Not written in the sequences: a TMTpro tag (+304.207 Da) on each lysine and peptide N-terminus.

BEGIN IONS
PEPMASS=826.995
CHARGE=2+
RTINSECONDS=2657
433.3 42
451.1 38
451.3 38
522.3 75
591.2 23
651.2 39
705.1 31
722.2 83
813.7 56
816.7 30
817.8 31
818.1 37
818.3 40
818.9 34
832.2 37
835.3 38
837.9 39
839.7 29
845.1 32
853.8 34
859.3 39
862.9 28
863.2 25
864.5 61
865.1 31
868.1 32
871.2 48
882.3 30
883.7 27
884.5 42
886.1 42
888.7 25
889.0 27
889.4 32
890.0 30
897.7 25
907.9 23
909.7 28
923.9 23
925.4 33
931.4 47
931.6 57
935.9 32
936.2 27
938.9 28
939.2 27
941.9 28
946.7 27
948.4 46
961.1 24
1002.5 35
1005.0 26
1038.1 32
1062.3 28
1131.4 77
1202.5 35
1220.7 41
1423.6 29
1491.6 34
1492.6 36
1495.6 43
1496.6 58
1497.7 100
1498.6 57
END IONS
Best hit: QSANLLAEAK
Certainty: near certain, 99%
Other contenders: -
Mods: only the fixed ones
Share of listed intensity explained: 29%
Protein match: Immunoglobulin G-binding protein A (spa, P38507)
Organism: Staphylococcus aureus
Specificity: one end was not made by the enzyme
Fragment assignments:
m/z 722.2: y4
m/z 1131.4: b8
m/z 522.3: y2
m/z 931.4: b6
m/z 948.4: y6
m/z 433.3: b1 or y1-H2O
m/z 1220.7: y9
m/z 651.2: y3
m/z 451.1: y1
m/z 835.3: y5
m/z 818.1: precursor-H2O++
m/z 1202.5: b9
m/z 1002.5: b7
m/z 705.1: b4
m/z 1062.3: y7
m/z 591.2: b3

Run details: Species sampled: Homo sapiens. Sample details: material: pluripotent stem cell chromatin; extract: anti-PCGF3+5 chromatin immunoprecipitation (RIME). Digested with trypsin. For these measurements the instrument was Orbitrap Fusion Lumos and fragmentation was done by CID. Expect fragment mass errors of up to 0.5 m/z.